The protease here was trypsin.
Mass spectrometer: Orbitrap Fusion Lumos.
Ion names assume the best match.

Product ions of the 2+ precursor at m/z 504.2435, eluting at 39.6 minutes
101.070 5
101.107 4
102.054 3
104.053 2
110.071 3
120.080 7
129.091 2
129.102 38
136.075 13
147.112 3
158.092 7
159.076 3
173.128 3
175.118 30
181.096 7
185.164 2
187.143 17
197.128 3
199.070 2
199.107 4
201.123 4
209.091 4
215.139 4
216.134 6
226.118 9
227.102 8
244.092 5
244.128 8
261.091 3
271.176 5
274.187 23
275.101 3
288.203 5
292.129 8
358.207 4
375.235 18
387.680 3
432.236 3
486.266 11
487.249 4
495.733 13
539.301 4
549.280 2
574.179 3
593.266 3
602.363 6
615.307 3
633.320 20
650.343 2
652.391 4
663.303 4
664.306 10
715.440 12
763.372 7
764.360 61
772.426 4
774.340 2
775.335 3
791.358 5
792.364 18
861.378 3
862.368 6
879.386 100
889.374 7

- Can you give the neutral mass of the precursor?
  A neutral mass of 1006.472 Da follows from (m/z − 1.00728) × 2.

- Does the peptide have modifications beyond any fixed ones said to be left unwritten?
  No.

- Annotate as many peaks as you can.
  175.118 is y1, 288.203 is y2, 375.235 is y3, 633.320 is y5, 764.360 is y6, 879.386 is y7, 244.128 is b2, 158.092 is y1-NH3, 271.176 is y2-NH3, 358.207 is y3-NH3, 486.266 is y4-H2O, 487.249 is y4-NH3, 615.307 is y5-H2O, 861.378 is y7-H2O, 862.368 is y7-NH3, 226.118 is b2-H2O, 227.102 is b2-NH3, 101.107 is a1, 216.134 is a2, 495.733 is p-NH3^2, 173.128 is SI-CO internal, 201.123 is SI internal, 261.091 is ME internal, 102.054 is immonium E, 104.053 is immonium M

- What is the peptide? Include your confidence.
    KDMEESIR 0.99

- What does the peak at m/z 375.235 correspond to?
  Identity of m/z 375.235: y3 - the last 3 residues (SIR), charge 1+.